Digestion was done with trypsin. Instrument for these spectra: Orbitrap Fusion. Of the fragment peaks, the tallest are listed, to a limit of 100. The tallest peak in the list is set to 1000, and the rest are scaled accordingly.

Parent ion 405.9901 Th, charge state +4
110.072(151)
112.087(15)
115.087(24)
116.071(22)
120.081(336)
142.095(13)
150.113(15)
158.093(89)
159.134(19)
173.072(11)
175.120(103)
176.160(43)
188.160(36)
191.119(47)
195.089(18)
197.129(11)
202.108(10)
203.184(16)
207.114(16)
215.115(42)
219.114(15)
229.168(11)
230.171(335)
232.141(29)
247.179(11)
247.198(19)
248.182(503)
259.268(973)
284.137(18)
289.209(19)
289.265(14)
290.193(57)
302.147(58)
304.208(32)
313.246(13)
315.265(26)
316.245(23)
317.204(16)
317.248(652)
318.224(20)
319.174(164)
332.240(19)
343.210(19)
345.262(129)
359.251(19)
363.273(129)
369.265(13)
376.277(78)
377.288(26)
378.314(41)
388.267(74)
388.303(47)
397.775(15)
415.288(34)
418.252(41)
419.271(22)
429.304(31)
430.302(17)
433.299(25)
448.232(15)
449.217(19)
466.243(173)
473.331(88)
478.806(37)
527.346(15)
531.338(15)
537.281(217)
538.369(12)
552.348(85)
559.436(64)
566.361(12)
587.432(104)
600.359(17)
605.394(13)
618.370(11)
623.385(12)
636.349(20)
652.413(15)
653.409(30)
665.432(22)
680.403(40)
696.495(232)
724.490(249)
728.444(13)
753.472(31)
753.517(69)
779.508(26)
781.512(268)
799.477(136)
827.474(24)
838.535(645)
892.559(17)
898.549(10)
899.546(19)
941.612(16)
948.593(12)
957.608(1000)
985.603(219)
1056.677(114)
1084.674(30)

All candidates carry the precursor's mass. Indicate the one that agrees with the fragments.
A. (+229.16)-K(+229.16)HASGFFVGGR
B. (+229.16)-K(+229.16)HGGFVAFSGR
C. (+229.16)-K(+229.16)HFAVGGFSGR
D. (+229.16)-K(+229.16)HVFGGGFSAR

The answer is B.

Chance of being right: 99%
Fragment matches:
110.072,H immonium
112.087,R-17 immonium
120.081,F immonium
158.093,y1-17
175.120,y1
215.115,y2-17
230.171,tag ion
232.141,y2
302.147,y3-17
319.174,y3
448.232,y4-18
449.217,y4-17
466.243,y4
537.281,y5
559.436,a1
587.432,b1
636.349,y6
696.495,a2
724.490,b2
753.517,a3
781.512,b3
838.535,b4
957.608,a5
985.603,b5
1056.677,a6
1084.674,b6